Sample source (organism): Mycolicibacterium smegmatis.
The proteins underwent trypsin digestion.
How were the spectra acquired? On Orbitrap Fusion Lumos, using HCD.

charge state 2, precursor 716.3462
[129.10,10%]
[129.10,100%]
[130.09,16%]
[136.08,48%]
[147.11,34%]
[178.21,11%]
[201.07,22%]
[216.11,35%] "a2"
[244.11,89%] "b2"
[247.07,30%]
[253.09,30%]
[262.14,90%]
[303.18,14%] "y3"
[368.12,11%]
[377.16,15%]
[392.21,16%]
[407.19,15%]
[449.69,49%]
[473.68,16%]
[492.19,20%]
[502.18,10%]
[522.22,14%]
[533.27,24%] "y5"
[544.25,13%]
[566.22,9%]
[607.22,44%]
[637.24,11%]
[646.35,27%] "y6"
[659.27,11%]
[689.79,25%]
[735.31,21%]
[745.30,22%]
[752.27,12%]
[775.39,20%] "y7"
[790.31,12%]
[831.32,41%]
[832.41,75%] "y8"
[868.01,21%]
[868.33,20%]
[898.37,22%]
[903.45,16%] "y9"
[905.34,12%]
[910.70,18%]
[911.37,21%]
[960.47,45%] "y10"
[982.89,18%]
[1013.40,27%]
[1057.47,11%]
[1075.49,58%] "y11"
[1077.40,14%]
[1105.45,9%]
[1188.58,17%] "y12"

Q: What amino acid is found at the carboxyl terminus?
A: That is arginine (R).

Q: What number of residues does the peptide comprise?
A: 14 residues.

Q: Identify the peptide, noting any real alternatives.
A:
#1 GWLDGAGELTEAGR | 0.99

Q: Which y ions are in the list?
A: y3, y5, y6, y7, y8, y9, y10, y11 and y12.

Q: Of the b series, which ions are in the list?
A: b2.

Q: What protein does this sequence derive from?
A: SalK (MSMEG_3253, A0QXC6), residues 215 to 228.